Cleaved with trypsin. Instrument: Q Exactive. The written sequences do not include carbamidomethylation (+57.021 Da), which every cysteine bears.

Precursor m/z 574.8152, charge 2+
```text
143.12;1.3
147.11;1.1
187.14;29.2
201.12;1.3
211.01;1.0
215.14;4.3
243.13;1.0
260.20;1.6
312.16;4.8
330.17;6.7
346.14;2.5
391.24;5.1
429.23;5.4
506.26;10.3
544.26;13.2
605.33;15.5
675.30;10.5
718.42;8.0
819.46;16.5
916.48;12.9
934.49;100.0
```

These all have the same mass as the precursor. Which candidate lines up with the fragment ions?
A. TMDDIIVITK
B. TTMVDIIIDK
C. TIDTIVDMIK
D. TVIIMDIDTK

C, peptide TIDTIVDMIK.

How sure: confident, 99%
Peak labels: 147.11: y_1, 187.14: a_2, 215.14: b_2, 260.20: y_2, 312.16: b_3-H2O, 330.17: b_3, 346.14: int(VDM), 391.24: y_3, 429.23: int(DTIV), 506.26: y_4, 605.33: y_5, 718.42: y_6, 819.46: y_7, 916.48: y_8-H2O, 934.49: y_8